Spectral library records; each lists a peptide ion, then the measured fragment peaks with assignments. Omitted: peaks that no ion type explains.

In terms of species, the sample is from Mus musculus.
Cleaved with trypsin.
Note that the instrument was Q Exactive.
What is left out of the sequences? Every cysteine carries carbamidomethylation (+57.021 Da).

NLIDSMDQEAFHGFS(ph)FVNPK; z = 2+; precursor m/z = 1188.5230
pico m/z 120.081, int. 0.049 "immonium F"
pico m/z 129.102, int. 0.271 "y1-H2O+"
pico m/z 130.086, int. 0.118 "y1-NH3+"
pico m/z 147.112, int. 0.214 "y1+"
pico m/z 200.139, int. 0.759 "a2+"
pico m/z 211.108, int. 0.050 "b2-NH3+"
pico m/z 226.155, int. 0.267 "y2-H2O+"
pico m/z 228.134, int. 0.605 "b2+"
pico m/z 244.165, int. 1.000 "y2+"
pico m/z 341.181, int. 0.174 "y3-NH3+"
pico m/z 341.218, int. 0.295 "b3+"
pico m/z 358.208, int. 0.463 "y3+"
pico m/z 456.245, int. 0.066 "b4+"
pico m/z 457.278, int. 0.053 "y4+"
pico m/z 543.286, int. 0.051 "b5+"
pico m/z 604.347, int. 0.060 "y5+"
pico m/z 673.371, int. 0.060 "y6-H3PO4+"
pico m/z 771.349, int. 0.129 "y6+"
pico m/z 789.352, int. 0.043 "b7+"
pico m/z 877.456, int. 0.455 "y8-H3PO4+"
pico m/z 1014.510, int. 0.193 "y9-H3PO4+"
pico m/z 1139.529, int. 0.040 "precursor-H3PO4++"
pico m/z 1161.576, int. 0.153 "y10-H3PO4+"
pico m/z 1232.614, int. 0.155 "y11-H3PO4+"
pico m/z 1604.752, int. 0.076 "y14-H3PO4+"
pico m/z 1605.709, int. 0.057 "b14+"
pico m/z 1822.807, int. 0.052 "y16-H3PO4+"
pico m/z 1920.816, int. 0.057 "y16+"
pico m/z 1937.866, int. 0.135 "y17-H3PO4+"
pico m/z 2034.873, int. 0.061 "b18-H3PO4+"
pico m/z 2035.872, int. 0.096 "b18-H3PO4+ isotope"
Assignment confidence: 99%

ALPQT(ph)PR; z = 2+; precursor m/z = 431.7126
pico m/z 157.134, int. 0.634 "a2+"
pico m/z 175.119, int. 0.126 "y1+"
pico m/z 185.128, int. 0.143 "b2+"
pico m/z 226.119, int. 0.126 "internal PQ"
pico m/z 254.161, int. 0.035 "y2-H2O+"
pico m/z 272.172, int. 1.000 "y2+"
pico m/z 290.664, int. 0.139 "y5-H3PO4++"
pico m/z 339.653, int. 0.117 "y5++"
pico m/z 355.210, int. 0.054 "y3-H3PO4+"
pico m/z 407.133, int. 0.130 "internal PQT(ph)"
pico m/z 483.272, int. 0.049 "y4-H3PO4+"
pico m/z 563.234, int. 0.031 "y4-H2O+"
pico m/z 564.219, int. 0.042 "y4-NH3+"
pico m/z 580.321, int. 0.446 "y5-H3PO4+"
pico m/z 678.296, int. 0.131 "y5+"
Assignment confidence: 99%